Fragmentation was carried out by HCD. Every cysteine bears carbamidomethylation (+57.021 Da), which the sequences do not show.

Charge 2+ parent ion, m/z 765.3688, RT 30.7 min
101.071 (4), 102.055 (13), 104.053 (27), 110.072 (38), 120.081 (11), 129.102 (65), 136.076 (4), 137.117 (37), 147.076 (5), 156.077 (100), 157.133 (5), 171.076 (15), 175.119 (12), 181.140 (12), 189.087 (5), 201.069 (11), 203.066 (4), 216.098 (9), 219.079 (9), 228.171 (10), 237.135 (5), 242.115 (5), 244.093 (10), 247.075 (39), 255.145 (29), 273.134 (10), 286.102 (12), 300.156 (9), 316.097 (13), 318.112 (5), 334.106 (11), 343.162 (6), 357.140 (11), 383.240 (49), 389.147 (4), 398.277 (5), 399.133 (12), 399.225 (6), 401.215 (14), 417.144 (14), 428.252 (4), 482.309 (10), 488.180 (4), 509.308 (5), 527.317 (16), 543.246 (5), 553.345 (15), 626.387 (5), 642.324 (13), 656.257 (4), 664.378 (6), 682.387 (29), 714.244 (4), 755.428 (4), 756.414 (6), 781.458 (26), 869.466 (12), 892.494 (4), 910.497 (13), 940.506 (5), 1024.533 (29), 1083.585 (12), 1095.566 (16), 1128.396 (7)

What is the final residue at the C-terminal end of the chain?
That is histidine (H).

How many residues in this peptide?
It contains 14 residues.

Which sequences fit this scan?
MDSTANEVEAVKVH (99%)

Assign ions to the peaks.
* 102.055 = E immonium
* 104.053 = M immonium
* 110.072 = H immonium
* 156.077 = y1+
* 171.076 = internal ST-H2O
* 189.087 = internal ST
* 203.066 = internal DS
* 216.098 = internal NE-CO
* 219.079 = a2+
* 228.171 = internal VK
* 237.135 = y2-H2O+
* 244.093 = internal NE
* 247.075 = b2+
* 255.145 = y2+
* 300.156 = internal VEA
* 316.097 = b3-H2O+
* 334.106 = b3+
* 343.162 = internal NEV
* 383.240 = y3+
* 398.277 = internal AVKV
* 399.225 = internal VEAV
* 417.144 = b4-H2O+
* 428.252 = internal EAVK
* 482.309 = y4+
* 488.180 = b5-H2O+
* 553.345 = y5+
* 642.324 = y12++
* 664.378 = y6-H2O+
* 682.387 = y6+
* 781.458 = y7+
* 892.494 = y8-H2O+
* 910.497 = y8+
* 1024.533 = y9+
* 1095.566 = y10+

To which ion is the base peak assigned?
m/z 156.077 is y1+: the last residue (H), charge 1+.

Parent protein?
Protein disulfide-isomerase (P4HB, P07237), residues 425 to 438.

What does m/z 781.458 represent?
The ion y7+ accounts for m/z 781.458: the last 7 residues (VEAVKVH), charge 1+.